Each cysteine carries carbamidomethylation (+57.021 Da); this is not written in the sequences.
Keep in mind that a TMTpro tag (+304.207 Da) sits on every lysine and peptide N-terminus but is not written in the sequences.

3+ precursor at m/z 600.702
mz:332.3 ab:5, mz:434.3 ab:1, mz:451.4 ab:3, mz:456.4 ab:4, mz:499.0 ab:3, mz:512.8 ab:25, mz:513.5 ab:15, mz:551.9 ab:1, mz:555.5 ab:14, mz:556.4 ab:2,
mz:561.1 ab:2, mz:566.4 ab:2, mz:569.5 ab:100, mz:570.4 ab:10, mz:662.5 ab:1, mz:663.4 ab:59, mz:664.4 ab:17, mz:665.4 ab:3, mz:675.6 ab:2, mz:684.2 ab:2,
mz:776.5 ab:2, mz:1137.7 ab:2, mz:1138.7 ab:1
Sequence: ELHINLIPN(deam)K
Chance of being right: 0.99
Modifications: deamidation on N9 | Calculated monoisotopic mass: 1799.0802 Da | Intensity explained: 78% | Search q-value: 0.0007 | Measured neutral mass: 1799.084 Da | Residues whose order the peaks leave open: E1-L6
Fragment assignments:
mz,ion
451.4,y1 +K
566.4,y2 +N(deam)
663.4,y3 +P
332.3,y3 2+
776.5,y4 +I
512.8,b6 2+
1137.7,b7 +I
569.5,b7 2+
664.4,y3 isotope
1138.7,b7 isotope

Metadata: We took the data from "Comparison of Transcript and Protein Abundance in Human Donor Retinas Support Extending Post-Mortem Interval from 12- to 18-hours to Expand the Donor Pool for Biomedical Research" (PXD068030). Organism: Homo sapiens. The sample: material: retina (macular punch inferior to fovea); mixed in multiplex: post-mortem interval 12 h and 18 h, 7 donors; fraction: high pH fraction 30% acetonitrile. The peptides come from proteins digested with trypsin. Fragment spectra were generated by CID and measured on Orbitrap Eclipse. Fragment tolerance: 0.5 m/z.